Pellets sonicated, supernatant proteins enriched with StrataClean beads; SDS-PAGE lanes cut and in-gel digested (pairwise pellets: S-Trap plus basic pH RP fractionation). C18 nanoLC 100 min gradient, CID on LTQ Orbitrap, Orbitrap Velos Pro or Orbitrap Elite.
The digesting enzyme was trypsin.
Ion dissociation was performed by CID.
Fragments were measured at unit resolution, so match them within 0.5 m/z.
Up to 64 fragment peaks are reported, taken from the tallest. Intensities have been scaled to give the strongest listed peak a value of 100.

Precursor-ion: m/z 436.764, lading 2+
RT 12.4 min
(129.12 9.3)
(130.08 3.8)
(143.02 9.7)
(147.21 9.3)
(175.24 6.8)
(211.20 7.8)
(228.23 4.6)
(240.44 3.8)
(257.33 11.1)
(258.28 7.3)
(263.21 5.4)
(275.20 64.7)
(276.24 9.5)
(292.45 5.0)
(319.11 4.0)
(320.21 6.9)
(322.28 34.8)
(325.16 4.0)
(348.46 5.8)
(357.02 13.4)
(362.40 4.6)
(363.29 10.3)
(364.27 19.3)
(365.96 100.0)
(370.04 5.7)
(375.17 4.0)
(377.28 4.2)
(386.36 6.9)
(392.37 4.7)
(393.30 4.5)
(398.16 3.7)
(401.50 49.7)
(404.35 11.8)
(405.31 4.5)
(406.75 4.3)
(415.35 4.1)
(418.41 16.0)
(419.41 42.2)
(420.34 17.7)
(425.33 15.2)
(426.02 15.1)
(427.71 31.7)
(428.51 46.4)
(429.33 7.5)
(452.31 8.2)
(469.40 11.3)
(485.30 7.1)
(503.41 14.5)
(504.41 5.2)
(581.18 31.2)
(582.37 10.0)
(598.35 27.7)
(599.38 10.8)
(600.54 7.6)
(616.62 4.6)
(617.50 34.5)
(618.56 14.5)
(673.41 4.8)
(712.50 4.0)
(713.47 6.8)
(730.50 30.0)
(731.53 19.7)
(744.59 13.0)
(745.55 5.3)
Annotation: y1 +K 147.21; y2 +Q 275.20; y3 +E 404.35; y4 +V 503.41; y5 +L 616.62; y6 +K 744.59; b2 +QK 257.33; b4 +LV 469.40; y1-18 129.12; y3-18 386.36; y4-18 485.30; b4-17 452.31; p-18^2+ 427.71; y3 13C 405.31; y4 13C 504.41; y6 13C 745.55
Assignment: QKLVEQK - very strong, 98%
Modifications: none
Molecular formula: C38H69N11O12
Matched intensity: 23%
Cleavages seen: 6 of 6
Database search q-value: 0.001
Taxon: Roseburia intestinalis
Measured neutral mass: 871.513 Da